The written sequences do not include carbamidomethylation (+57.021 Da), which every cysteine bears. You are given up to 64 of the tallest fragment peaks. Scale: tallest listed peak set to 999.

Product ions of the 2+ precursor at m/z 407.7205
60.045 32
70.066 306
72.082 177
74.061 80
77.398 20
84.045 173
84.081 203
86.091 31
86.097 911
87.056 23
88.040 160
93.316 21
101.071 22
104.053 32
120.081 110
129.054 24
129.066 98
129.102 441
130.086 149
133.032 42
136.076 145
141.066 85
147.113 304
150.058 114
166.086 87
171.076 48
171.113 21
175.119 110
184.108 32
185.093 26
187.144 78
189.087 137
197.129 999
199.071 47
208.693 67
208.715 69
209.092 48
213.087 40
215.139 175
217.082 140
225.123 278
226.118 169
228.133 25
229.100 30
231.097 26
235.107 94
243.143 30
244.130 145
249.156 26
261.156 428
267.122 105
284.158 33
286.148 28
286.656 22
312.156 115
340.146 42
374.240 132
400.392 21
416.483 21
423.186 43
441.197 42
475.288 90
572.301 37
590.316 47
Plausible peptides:
#1 [Gln->pyro-Glu]-QLDTLNK | 99%
Molecular formula: C35H59N9O13
Calculated mass: 813.4232 Da
Error: +3.9 ppm
Matched intensity: 69%
Backbone bonds with an ion: 5 of 6
Source protein: Aldo-keto reductase family 1 member A1 (AKR1A1, A0ABI8A098)
Location: 294-300
Observed mass: 813.426 Da
Order taken from the database: Q1-L2
Peak identities: 74.061: immonium T, 84.045: a1, 84.081: immonium K-17, 86.097: immonium L/I, 87.056: immonium N, 88.040: immonium D, 101.071: immonium Q, 129.102: y1-18, 130.086: y1-17, 147.113: y1, 187.144: internal-TL-28, 189.087: internal-DT-28, 197.129: a2, 199.071: internal-DT-18, 215.139: internal-TL, 217.082: internal-DT, 225.123: b2, 228.133: internal-LN, 244.130: y2-17, 261.156: y2, 286.656: y5-18^2, 312.156: a3, 374.240: y3, 423.186: b4-18, 441.197: b4, 475.288: y4, 572.301: y5-18, 590.316: y5

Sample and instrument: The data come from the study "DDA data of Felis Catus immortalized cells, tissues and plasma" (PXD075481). Organism: Felis catus. Conditions of this sample: material: brain tissue; health: healthy. Protein cleavage by trypsin. The mass spectrometer used was Q Exactive HF, with HCD as the fragmentation method.